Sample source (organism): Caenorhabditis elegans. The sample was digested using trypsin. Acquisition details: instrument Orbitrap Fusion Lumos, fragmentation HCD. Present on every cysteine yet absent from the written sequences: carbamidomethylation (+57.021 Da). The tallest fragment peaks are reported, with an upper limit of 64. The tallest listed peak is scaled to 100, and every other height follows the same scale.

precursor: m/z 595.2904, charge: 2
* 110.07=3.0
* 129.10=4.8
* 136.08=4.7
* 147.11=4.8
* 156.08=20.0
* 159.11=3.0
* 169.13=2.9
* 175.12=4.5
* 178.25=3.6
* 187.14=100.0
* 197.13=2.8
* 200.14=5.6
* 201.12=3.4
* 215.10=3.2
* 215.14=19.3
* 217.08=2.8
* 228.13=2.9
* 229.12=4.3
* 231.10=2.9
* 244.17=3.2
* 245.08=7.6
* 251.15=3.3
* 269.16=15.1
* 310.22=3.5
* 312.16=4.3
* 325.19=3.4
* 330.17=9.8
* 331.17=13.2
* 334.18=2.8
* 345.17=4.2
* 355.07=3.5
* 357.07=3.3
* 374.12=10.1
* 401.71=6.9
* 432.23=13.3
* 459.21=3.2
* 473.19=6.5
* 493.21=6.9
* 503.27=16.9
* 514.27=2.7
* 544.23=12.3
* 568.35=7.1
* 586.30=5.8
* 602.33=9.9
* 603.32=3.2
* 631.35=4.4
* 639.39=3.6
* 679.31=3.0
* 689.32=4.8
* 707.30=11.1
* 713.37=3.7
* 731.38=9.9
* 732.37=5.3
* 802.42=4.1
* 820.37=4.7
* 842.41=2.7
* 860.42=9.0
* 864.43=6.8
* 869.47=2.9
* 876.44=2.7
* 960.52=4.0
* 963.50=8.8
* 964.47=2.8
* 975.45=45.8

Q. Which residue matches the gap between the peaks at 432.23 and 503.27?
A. The gap equals 71.04 and corresponds to alanine (A), which has a residue mass of 71.04.

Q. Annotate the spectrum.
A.
| m/z | ion |
|---|---|
| 156.08 | y1 |
| 269.16 | y2 |
| 432.23 | y3 |
| 503.27 | y4 |
| 602.33 | y5 |
| 731.38 | y6 |
| 860.42 | y7 |
| 975.45 | y8 |
| 215.14 | b2 |
| 330.17 | b3 |
| 459.21 | b4 |
| 251.15 | y2-H2O |
| 713.37 | y6-H2O |
| 842.41 | y7-H2O |
| 197.13 | b2-H2O |
| 312.16 | b3-H2O |
| 187.14 | a2 |
| 201.12 | int(LD-CO) |
| 217.08 | int(DE-CO) |
| 229.12 | int(LD) |
| 245.08 | int(DE) |
| 334.18 | int(VAY) |
| 374.12 | int(DEE) |
| 473.19 | int(DEEV) |
| 110.07 | immonium H |
| 136.08 | immonium Y |

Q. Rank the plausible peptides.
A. TLDEEVAYLH
Probability: 99%

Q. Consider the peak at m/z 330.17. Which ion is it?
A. The ion observed at m/z 330.17 is b3. It represents the first 3 residues (TLD), charge 1+.

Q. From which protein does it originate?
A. Adenosylhomocysteinase (ahcy-1, P27604), residues 394 to 403.

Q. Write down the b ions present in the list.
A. b2, b3 and b4.